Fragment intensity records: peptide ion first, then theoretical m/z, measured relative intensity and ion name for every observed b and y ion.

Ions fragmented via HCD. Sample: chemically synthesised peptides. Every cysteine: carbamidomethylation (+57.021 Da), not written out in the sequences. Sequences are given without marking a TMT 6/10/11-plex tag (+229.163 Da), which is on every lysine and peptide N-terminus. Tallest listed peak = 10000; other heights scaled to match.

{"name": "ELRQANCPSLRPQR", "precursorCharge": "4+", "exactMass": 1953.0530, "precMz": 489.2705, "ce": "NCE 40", "peaks": {"175.1190": [8101, "y1"], "200.6188": [900, "y3^2"], "278.6693": [400, "y4^2"], "285.1716": [300, "y7^3"], "303.1775": [1000, "y2"], "314.7026": [2700, "b3^2"], "335.2114": [900, "y5^2"], "359.2128": [6499, "b1"], "378.7319": [2100, "b4^2"], "400.2303": [9502, "y3"], "414.2505": [1899, "b5^2"], "427.2538": [4399, "y7^2"], "471.2719": [10000, "b6^2"], "472.2969": [3301, "b2"], "494.9284": [200, "y12^3"], "507.2691": [2200, "y8^2"], "518.9506": [800, "b11^3"], "532.6231": [3899, "y13^3"], "551.2872": [5298, "b7^2"], "564.2905": [3301, "y9^2"], "593.9877": [1400, "b13^3"], "599.8137": [3799, "b8^2"], "643.3297": [2800, "b9^2"], "663.8384": [2500, "y11^2"], "699.8717": [600, "b10^2"], "798.4310": [400, "y13^2"], "827.4937": [200, "b5"], "853.5002": [600, "y7"], "941.5366": [400, "b6"], "1101.5673": [200, "b7"]}}

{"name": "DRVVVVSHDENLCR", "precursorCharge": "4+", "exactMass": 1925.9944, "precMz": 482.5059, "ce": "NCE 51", "peaks": {"175.1190": [8799, "y1"], "251.1528": [10000, "b2^2"], "300.6870": [3799, "b3^2"], "335.1496": [3501, "y2"], "345.1971": [3899, "b1"], "350.2212": [8301, "b4^2"], "399.7554": [7300, "b5^2"], "448.2337": [2200, "y3"], "449.2896": [3501, "b6^2"], "472.2061": [300, "y7^2"], "492.8056": [2900, "b7^2"], "501.2982": [1300, "b2"], "562.2766": [2200, "y4"], "600.3667": [1000, "b3"], "618.8485": [300, "b9^2"], "691.3192": [2000, "y5"], "699.4351": [3201, "b4"], "798.5035": [2900, "b5"], "806.3461": [1600, "y6"], "897.5719": [300, "b6"]}}

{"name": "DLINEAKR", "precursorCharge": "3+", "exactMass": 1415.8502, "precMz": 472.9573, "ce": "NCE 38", "peaks": {"175.1190": [7500, "y1"], "302.2106": [7500, "y3^2"], "345.1971": [5625, "b1"], "366.7319": [625, "y4^2"], "423.7534": [625, "y5^2"], "458.2812": [10000, "b2"], "480.2954": [1250, "y6^2"], "536.8375": [8125, "y7^2"], "571.3653": [3750, "b3"], "621.8765": [3750, "b7^2"], "685.4082": [2500, "b4"], "814.4508": [1250, "b5"]}}

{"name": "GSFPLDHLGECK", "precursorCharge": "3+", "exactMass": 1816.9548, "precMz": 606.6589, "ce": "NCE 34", "peaks": {"287.1917": [100, "b1"], "374.2237": [300, "b2"], "376.2757": [1000, "y1"], "418.2309": [300, "y5^2"], "486.7603": [1700, "y6^2"], "492.2610": [7798, "b7^2"], "521.2921": [2800, "b3"], "536.3064": [2300, "y2"], "544.2738": [400, "y7^2"], "548.8030": [1600, "b8^2"], "577.3138": [900, "b9^2"], "618.3448": [200, "b4"], "641.8351": [800, "b10^2"], "649.3422": [400, "y9^2"], "665.3490": [1000, "y3"], "721.8504": [100, "b11^2"], "722.3704": [10000, "y4"], "731.4290": [1000, "b5"], "835.4545": [3000, "y5"], "846.4559": [8198, "b6"], "972.5134": [200, "y6"], "983.5148": [500, "b7"]}}

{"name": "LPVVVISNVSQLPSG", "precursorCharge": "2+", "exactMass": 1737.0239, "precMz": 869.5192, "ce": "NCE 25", "peaks": {"163.0713": [200, "y2"], "260.1241": [10000, "y3"], "343.2543": [600, "b1"], "373.2082": [2300, "y4"], "501.2667": [100, "y5"], "539.3754": [300, "b3"], "588.2988": [200, "y6"], "638.4438": [600, "b4"], "737.5123": [1400, "b5"], "850.5963": [1899, "b6"], "937.6284": [600, "b7"], "1051.6713": [800, "b8"], "1150.7397": [1400, "b9"], "1237.7717": [600, "b10"], "1365.8303": [1300, "b11"], "1478.9144": [4199, "b12"]}}

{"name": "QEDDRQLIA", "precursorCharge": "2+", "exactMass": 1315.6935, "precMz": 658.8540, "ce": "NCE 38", "peaks": {"203.1390": [1500, "y2"], "358.2288": [3000, "b1"], "437.2168": [5498, "b5^2"], "501.2461": [3501, "b6^2"], "557.7881": [6499, "b7^2"], "600.3828": [4500, "y5"], "602.2983": [10000, "b3"], "614.3302": [5000, "b8^2"], "715.4097": [8501, "y6"], "717.3253": [5000, "b4"], "830.4366": [1500, "y7"], "873.4264": [500, "b5"], "959.4792": [1500, "y8"]}}

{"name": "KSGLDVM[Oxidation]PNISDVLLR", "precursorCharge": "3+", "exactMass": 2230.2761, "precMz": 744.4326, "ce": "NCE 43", "peaks": {"175.1190": [1801, "y1"], "288.2030": [300, "y2"], "294.2177": [200, "b1^2"], "337.7337": [200, "b2^2"], "366.2444": [600, "b3^2"], "401.2871": [300, "y3"], "422.7865": [600, "b4^2"], "480.2999": [10000, "b5^2"], "500.3555": [2200, "y4"], "529.8342": [1400, "b6^2"], "587.4281": [300, "b1"], "603.3519": [400, "b7^2"], "615.3824": [400, "y5"], "702.4145": [800, "y6"], "731.4816": [200, "b3"], "815.4985": [400, "y7"], "844.5657": [100, "b4"], "929.5414": [300, "y8"], "959.5926": [1000, "b5"], "1026.5942": [1200, "y9"], "1058.6610": [200, "b6"]}}

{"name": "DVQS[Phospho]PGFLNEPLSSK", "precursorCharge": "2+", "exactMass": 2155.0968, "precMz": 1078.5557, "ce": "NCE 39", "peaks": {"345.1971": [10000, "b1"], "376.2757": [4500, "y1"], "444.2656": [4900, "b2"], "463.3078": [3201, "y2"], "550.3398": [4199, "y3"], "572.3242": [4099, "b3"], "663.4238": [500, "y4"], "760.4766": [10000, "y5"], "889.5192": [1400, "y6"], "1003.5621": [1400, "y7"], "1116.6462": [1000, "y8"], "1263.7146": [400, "y9"], "1320.7361": [300, "y10"], "1417.7888": [1700, "y11"]}}

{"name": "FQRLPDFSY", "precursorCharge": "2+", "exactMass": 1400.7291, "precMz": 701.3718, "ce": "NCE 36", "peaks": {"182.0812": [1200, "y1"], "269.1132": [1200, "y2"], "387.7448": [400, "b4^2"], "416.1816": [200, "y3"], "436.2712": [700, "b5^2"], "493.7847": [10000, "b6^2"], "567.3189": [800, "b7^2"], "610.8349": [600, "b8^2"], "628.2613": [300, "y5"], "661.3983": [900, "b3"], "741.3454": [100, "y6"], "774.4824": [900, "b4"], "986.5621": [2800, "b6"], "1133.6305": [300, "b7"]}}

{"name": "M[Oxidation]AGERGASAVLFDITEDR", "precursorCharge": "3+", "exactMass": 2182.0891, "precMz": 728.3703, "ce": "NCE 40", "peaks": {"175.1190": [10000, "y1"], "290.1459": [5000, "y2"], "377.2056": [300, "b1"], "419.1885": [400, "y3"], "448.2427": [100, "b2"], "505.2642": [100, "b3"], "520.2361": [1300, "y4"], "538.7714": [600, "b9^2"], "588.3057": [800, "b10^2"], "633.3203": [8301, "y5"], "644.8477": [700, "b11^2"], "718.3819": [200, "b12^2"], "748.3472": [2400, "y6"], "775.4021": [1100, "y14^2"], "775.8954": [1600, "b13^2"], "839.9234": [200, "y15^2"], "868.4341": [1000, "y16^2"], "895.4156": [3601, "y7"], "903.9527": [3701, "y17^2"], "918.4665": [100, "b7"], "1005.4985": [200, "b8"], "1008.4996": [3301, "y8"], "1076.5356": [200, "b9"], "1107.5681": [1600, "y9"], "1175.6040": [500, "b10"], "1178.6052": [1100, "y10"], "1265.6372": [900, "y11"], "1288.6881": [100, "b11"], "1336.6743": [500, "y12"], "1393.6958": [1300, "y13"]}}